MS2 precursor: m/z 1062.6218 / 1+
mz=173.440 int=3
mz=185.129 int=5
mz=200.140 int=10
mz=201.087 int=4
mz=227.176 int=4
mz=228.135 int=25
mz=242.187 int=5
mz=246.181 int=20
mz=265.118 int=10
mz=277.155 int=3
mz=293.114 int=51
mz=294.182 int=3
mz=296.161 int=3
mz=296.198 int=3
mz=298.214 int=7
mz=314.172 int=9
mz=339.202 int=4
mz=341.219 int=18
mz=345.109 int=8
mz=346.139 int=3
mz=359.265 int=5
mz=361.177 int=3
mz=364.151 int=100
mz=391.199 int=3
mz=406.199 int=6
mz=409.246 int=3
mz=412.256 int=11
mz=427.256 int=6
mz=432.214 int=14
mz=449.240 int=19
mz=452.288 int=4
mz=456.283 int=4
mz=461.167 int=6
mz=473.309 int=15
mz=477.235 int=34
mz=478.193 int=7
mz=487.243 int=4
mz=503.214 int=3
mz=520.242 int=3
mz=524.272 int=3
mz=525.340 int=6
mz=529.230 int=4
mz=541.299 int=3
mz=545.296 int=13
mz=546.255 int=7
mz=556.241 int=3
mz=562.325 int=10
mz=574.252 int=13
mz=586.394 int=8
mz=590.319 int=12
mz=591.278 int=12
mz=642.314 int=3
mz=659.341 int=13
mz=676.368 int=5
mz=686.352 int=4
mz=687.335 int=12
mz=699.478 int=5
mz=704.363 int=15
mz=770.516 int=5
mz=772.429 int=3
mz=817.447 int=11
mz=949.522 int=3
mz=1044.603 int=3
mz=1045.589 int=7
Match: YEALLNIKV [confident, 99%]
Modified residues: none
Precursor error: +2.3 ppm
Share of listed intensity explained: 73%
Cleavages seen: 6 of 8
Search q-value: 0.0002
From protein: Keratin, type I cytoskeletal 18 (KRT18, P05783)
Residues: 363-371
What each peak is:
ion	m/z
b3	364.151
b2	293.114
b4	477.235
internal LN	228.135
y2	246.181
a4	449.240
internal LLN	341.219
b6	704.363
y4	473.309
b5	590.319
b6-NH3	687.335
b7	817.447
internal ALLN	412.256
internal LN-CO	200.140
a5	562.325
a2	265.118
internal EAL	314.172
y5	586.394
precursor-NH3	1045.589
internal ALL	298.214
internal EALL	427.256
internal IK	242.187
internal AL	185.129
y3	359.265
y7	770.516
y6	699.478
a6	676.368
y4-NH3	456.283
b6-H2O	686.352
internal EA	201.087
internal LL	227.176
internal EAL-H2O	296.161
precursor-H2O	1044.603

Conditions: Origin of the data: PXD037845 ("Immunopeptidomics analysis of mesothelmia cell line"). The biological source of the sample is Homo sapiens. The peptides went into the measurement without being digested by a protease. These spectra were measured on Orbitrap Fusion.